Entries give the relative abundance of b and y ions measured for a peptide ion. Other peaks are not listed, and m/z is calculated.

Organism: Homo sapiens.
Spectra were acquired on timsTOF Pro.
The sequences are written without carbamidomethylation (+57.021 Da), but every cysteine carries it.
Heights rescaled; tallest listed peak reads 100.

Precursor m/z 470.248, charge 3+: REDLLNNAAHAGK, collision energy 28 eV
(242.14,84) y5++
(275.17,34) y3
(286.15,43) b2
(401.18,75) b3
(412.23,10) y4
(428.22,56) b7++
(448.24,24) y9++
(463.74,49) b8++
(483.27,43) y5
(514.26,85) b4
(554.30,29) y6
(627.35,100) b5
(668.35,50) y7
(741.39,66) b6
(782.39,49) y8
(855.43,35) b7
(895.47,13) y9
(997.51,33) b9

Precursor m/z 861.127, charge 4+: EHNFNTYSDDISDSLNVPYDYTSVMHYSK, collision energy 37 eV
(267.11,12) b2
(321.64,27) b5++
(381.15,16) b3
(397.21,11) y3
(453.69,18) b7++
(497.21,16) b8++
(528.22,17) b4
(534.27,15) y4
(554.72,16) b9++
(558.26,16) y9++
(612.23,43) b10++
(615.78,1) y10++
(642.26,10) b5
(665.31,6) y5
(668.78,21) b11++
(697.31,15) y11++
(712.29,12) b12++
(743.31,13) b6
(745.83,100) y12++
(764.38,11) y6
(769.81,14) b13++
(795.37,21) y13++
(813.32,9) b14++
(851.41,21) y7
(852.39,45) y14++
(906.37,21) b7
(908.93,16) y15++
(926.88,4) b16++
(952.45,31) y16++
(952.46,14) y8
(993.41,7) b8
(1009.96,12) y17++
(1053.48,22) y18++
(1108.43,8) b9
(1110.02,19) y19++
(1115.52,9) y9
(1167.53,7) y20++
(1223.46,24) b10
(1225.05,15) y21++
(1230.55,16) y10
(1268.56,13) y22++
(1336.54,9) b11
(1490.66,19) y12
(1625.64,5) b14

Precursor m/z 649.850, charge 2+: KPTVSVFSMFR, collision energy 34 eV
(426.27,37) b4
(540.26,79) y4
(687.33,60) y5
(759.44,56) b7
(786.40,41) y6
(873.43,100) y7
(972.50,23) y8
(1073.54,10) y9
(1170.60,37) y10

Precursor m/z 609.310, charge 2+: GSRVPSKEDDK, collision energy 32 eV
(262.14,34) y2
(377.17,48) y3
(634.30,31) y5
(712.41,52) b7
(841.45,100) b8
(917.46,40) y8
(956.48,48) b9
(1071.51,35) b10

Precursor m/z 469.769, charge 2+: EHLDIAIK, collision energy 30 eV
(380.19,75) b3
(444.32,63) y4
(495.22,100) b4
(559.34,79) y5
(672.43,53) y6
(679.34,59) b6
(809.49,62) y7

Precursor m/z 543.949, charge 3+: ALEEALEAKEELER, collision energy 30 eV
(304.16,11) y2
(314.17,18) b3
(402.22,18) y6++
(417.25,9) y3
(437.74,17) y7++
(443.21,22) b4
(502.26,26) y8++
(514.25,18) b5
(546.29,31) y4
(558.80,43) y9++
(594.32,66) y10++
(627.33,9) b6
(658.84,46) y11++
(675.33,34) y5
(723.36,73) y12++
(779.90,21) y13++
(803.43,43) y6
(874.46,100) y7
(1003.51,52) y8
(1116.59,24) y9
(1187.63,27) y10

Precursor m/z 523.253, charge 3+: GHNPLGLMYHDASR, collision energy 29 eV
(333.19,73) y3
(448.22,81) y4
(576.29,42) b6
(585.27,27) y5
(689.37,25) b7
(748.34,100) y6
(879.38,9) y7
(1049.48,50) y9